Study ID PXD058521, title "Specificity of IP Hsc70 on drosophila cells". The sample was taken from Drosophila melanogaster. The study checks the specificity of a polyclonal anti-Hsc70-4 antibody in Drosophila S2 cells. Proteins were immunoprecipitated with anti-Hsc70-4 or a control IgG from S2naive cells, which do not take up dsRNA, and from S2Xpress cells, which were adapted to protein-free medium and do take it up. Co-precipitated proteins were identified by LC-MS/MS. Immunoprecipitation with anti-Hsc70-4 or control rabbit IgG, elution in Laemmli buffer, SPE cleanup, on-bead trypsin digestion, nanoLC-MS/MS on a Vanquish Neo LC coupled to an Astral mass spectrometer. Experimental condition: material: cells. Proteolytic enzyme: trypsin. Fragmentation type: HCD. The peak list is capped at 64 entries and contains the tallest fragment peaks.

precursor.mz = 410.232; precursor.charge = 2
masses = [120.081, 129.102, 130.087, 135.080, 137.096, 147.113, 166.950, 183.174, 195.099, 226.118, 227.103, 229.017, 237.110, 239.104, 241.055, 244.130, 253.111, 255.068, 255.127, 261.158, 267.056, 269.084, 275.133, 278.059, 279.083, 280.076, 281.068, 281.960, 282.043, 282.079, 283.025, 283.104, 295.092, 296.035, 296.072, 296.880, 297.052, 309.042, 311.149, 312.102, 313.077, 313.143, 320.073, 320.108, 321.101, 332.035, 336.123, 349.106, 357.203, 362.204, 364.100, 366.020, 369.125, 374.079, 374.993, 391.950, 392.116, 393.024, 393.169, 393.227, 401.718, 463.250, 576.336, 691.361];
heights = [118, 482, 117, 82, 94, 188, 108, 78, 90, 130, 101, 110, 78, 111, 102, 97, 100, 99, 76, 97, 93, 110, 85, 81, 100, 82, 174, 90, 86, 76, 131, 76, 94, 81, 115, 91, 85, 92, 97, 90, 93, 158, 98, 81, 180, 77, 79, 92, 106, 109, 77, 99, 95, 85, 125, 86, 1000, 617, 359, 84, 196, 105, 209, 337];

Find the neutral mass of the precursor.
That works out to 818.449 Da: (m/z − 1.00728) × 2.

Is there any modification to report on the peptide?
No, none to report.

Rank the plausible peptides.
KDLTTNK - secure, 99%

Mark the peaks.
129.102 y1-18, 130.087 y1-17, 147.113 y1, 226.118 b2-18, 227.103 b2-17, 244.130 b2, 261.158 y2, 362.204 y3, 401.718 precursor-17^2, 463.250 y4, 576.336 y5, 691.361 y6

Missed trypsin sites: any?
1, on the C-terminal side of K1.

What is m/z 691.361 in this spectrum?
m/z 691.361 is labelled y6, which refers to the last 6 residues (DLTTNK), charge 1+.

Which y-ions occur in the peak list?
y1, y2, y3, y4, y5 and y6.

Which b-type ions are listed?
b2.